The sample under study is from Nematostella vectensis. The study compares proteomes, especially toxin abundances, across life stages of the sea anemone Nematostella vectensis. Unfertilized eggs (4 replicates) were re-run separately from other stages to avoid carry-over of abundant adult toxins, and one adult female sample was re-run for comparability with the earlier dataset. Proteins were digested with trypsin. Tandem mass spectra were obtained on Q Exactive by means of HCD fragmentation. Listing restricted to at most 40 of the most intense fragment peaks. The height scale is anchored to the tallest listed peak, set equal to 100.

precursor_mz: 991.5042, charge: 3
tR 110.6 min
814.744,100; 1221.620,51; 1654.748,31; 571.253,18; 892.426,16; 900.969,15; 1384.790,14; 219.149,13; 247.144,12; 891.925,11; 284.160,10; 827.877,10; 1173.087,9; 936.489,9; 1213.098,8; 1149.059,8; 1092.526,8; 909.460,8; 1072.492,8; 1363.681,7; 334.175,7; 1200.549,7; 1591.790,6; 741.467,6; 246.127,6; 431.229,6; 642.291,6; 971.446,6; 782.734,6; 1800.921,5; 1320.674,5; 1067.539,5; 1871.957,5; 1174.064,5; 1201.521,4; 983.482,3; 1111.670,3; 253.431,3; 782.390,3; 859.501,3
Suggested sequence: FVSPVPPNFDAPPANYNREPFNLQLK selected as M+1 [60%]
Neutral mass: 2971.491 Da (M+1 peak)
Marked peaks: 859.501: y7 | 1800.921: y15 | 900.969: y15^2 | 1871.957: y16 | 936.489: y16^2 | 1067.539: y18^2 | 1173.087: y20^2 | 1221.620: y21^2 | 247.144: b2 | 334.175: b3 | 431.229: b4 | 1213.098: y21-NH3^2 | 983.482: b18-H2O^2 | 219.149: a2 | 284.160: int. VSP | 571.253: int. PPNFD | 642.291: int. PPNFDA